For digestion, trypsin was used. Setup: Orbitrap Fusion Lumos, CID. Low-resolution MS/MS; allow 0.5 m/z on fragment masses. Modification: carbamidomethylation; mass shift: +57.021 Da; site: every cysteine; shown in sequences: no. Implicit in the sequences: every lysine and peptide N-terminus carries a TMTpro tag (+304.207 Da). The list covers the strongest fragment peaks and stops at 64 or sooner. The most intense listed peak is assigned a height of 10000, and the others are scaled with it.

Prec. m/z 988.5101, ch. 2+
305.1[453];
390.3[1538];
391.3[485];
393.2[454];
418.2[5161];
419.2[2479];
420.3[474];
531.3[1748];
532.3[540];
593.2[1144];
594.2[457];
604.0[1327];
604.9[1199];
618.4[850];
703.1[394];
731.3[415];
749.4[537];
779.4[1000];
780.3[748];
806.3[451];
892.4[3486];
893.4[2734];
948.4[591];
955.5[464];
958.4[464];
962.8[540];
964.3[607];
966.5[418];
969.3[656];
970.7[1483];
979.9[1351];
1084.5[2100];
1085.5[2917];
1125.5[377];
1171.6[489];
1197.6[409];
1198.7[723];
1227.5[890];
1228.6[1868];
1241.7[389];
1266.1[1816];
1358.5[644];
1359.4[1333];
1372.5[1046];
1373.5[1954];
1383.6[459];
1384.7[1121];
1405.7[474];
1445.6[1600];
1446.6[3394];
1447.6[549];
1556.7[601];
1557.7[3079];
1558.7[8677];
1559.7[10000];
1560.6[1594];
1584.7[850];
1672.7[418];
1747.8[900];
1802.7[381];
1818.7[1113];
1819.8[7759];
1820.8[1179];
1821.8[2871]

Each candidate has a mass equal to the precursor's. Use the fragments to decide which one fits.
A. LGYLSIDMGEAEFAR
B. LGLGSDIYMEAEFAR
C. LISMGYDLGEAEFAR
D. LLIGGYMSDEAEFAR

Selected: C, LISMGYDLGEAEFAR. Looking at matched b and y ions, we get 9 for A, 6 for B, 19 for C and 9 for D.

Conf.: firm, 99%
Peak assignments: 393.2 = y3; 593.2 = y5; 779.4 = y7; 892.4 = y8; 1227.5 = y11; 1358.5 = y12; 1445.6 = y13; 1558.7 = y14; 418.2 = b1; 531.3 = b2; 618.4 = b3; 749.4 = b4; 806.3 = b5; 969.3 = b6; 1084.5 = b7; 1197.6 = b8; 1383.6 = b10; 731.3 = b4-H2O; 390.3 = a1; 532.3 = b2 iso1; 594.2 = y5 iso1; 1559.7 = y14 iso1